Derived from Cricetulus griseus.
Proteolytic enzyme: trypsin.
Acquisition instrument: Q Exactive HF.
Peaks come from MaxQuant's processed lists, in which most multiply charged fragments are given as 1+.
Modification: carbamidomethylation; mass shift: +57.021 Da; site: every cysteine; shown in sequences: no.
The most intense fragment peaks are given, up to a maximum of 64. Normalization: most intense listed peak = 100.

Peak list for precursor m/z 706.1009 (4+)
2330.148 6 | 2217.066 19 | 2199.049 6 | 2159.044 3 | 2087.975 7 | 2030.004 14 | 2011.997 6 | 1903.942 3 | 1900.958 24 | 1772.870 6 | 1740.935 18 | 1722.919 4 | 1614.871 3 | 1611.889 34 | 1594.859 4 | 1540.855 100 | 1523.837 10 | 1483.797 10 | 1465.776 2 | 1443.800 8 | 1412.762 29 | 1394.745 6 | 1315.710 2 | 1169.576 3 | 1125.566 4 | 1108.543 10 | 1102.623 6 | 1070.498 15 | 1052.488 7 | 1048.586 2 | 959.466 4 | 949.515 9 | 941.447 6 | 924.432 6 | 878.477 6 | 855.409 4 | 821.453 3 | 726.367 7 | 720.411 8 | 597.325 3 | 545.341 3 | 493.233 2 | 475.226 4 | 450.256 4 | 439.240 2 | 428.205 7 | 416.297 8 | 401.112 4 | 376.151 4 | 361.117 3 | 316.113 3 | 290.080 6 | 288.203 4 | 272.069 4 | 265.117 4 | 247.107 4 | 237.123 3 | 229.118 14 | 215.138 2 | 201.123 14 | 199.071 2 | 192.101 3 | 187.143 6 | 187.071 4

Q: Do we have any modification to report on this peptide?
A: The answer is no.

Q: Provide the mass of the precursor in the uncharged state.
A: Computed: 2820.374 Da. Method: (m/z − 1.00728) × 4.

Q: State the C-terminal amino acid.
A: It is lysine (K).

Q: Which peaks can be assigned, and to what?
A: y3 (416.297); y4 (545.341); y6 (821.453); y9 (1102.623); y12 (1443.800); y13 (1540.855); y14 (1611.889); y15 (1740.935); y16 (1900.958); y17 (2030.004); y18 (2159.044); y19++ (1108.543); b2 (229.118); b4 (493.233); y13-NH3 (1523.837); y14-NH3 (1594.859); y15-H2O (1722.919); y17-H2O (2011.997); y19-NH3 (2199.049); a2 (201.123); int GE (187.071); int TL-CO (187.143); int TL (215.138); int YT-CO (237.123); int YT-H2O (247.107); int YT (265.117); int EC-H2O (272.069); int EC (290.080); int GEE (316.113); int CEA (361.117); int PGQR (439.240)

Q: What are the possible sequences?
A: VEYTLGEECEAPGQRPLAFEELRK [0.99]

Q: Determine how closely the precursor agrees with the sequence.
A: Against the calculated m/z of 706.1011, the error is -0.3 ppm.